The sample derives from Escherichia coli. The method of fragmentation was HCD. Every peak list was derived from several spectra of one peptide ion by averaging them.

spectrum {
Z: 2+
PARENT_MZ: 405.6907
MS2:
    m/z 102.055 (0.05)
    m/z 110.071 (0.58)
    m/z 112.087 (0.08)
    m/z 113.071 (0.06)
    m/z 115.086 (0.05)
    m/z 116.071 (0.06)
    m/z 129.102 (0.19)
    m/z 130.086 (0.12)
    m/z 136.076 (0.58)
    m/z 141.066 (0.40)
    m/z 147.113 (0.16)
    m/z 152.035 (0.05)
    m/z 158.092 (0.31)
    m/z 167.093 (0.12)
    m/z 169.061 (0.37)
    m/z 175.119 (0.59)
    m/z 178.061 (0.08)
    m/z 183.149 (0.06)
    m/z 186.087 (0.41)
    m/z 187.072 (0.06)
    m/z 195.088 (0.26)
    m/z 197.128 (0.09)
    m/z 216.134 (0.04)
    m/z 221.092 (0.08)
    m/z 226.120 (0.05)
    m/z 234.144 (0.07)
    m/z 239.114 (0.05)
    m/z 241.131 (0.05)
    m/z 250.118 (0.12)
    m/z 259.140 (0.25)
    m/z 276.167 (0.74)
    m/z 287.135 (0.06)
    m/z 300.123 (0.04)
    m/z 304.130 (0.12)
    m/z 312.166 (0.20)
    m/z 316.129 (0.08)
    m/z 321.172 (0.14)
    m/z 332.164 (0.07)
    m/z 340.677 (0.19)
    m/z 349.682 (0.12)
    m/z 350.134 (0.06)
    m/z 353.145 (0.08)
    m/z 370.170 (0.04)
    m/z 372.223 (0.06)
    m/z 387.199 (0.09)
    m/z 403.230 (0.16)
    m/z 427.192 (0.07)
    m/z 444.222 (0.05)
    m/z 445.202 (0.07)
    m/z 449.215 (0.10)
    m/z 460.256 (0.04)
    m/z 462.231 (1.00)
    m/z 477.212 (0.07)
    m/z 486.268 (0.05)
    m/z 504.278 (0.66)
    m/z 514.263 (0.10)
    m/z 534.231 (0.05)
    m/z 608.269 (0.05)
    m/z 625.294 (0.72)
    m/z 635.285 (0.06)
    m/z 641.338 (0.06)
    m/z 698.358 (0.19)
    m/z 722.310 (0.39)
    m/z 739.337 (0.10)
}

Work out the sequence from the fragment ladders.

Since the precursor at m/z 405.6907 has charge 2+, its neutral mass is 809.367 Da.

y series, read from the C-terminus, beginning at water plus a proton (19.018):
y1 175.119: +156.101 = R
y2 276.167: +101.048 = T
y 462.231: +186.064 = a gap, perhaps W, or A + D, or E + G
y 625.294: +163.063 = Y
y 739.337: +114.043 = N
From the final y ion to the whole peptide (MH+): 71.04 = A

These singly charged ions give only part of the sequence: ANY<186.064>TR.

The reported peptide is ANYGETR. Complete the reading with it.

GE accounts for the 186.064 gap (calc. 186.064).
The whole peptide comes to 809.367 Da, against 809.367 measured.

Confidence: near certain, 99%
Marked peaks: Imm-E at 102.055, Imm-R-NH3 at 112.087, Imm-Y at 136.076, a2 at 158.092, b2-NH3 at 169.061, y1 at 175.119, b2 at 186.087, GE internal at 187.072, YG internal at 221.092, y2-NH3 at 259.140, y2 at 276.167, YGE internal at 350.134, y6++ at 370.170, y3-H2O at 387.199, y4-H2O at 444.222, y4-NH3 at 445.202, y4 at 462.231, y5-NH3 at 608.269, y5 at 625.294, y6-NH3 at 722.310, y6 at 739.337